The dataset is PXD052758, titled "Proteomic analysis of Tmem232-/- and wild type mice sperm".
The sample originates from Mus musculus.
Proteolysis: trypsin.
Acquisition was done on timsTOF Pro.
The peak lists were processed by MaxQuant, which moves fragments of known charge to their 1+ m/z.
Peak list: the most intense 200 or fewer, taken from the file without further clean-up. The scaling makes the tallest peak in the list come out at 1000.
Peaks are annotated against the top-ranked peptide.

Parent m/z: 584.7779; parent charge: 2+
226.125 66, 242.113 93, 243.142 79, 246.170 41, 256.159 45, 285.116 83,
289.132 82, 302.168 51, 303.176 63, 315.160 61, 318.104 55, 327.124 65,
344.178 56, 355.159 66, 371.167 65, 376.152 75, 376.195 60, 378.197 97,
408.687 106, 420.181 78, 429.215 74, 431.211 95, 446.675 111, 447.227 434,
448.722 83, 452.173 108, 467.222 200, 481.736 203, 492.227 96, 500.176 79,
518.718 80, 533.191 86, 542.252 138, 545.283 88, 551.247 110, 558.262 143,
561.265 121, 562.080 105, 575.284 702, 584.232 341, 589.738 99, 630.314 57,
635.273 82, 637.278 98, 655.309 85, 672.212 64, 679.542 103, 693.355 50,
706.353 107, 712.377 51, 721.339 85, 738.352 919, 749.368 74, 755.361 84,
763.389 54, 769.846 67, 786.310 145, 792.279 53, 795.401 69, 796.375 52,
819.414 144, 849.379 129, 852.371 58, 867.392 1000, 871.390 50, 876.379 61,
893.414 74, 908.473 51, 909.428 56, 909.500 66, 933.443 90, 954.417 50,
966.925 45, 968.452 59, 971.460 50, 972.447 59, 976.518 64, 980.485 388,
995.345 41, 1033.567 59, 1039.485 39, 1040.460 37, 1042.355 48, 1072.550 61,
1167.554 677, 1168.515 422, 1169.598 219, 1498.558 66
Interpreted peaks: y3 +SNR = 376.195; y4 +A = 447.227; y5 +Q = 575.284; y6 +Y = 738.352; y7 +E = 867.392; y8 +L = 980.485; b3 +STL = 302.168; b4 +E = 431.211; y4-H2O = 429.215; y5-NH3 = 558.262; y7-H2O = 849.379; y8-H2O++ = 481.736; int TLE = 344.178
Proposed peptide: STLEYQASNR (prob. 0.99)
Modifications: none; Formula: C48H77N15O19; Monoisotopic mass: 1167.5520 Da; Mass error: -9.2 ppm; Bonds covered: 6 of 9; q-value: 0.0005; Source protein: Sperm microtubule associated protein 2 (Spmap2, Q9JMB1); Organism: Mus musculus; Observed mass: 1167.541 Da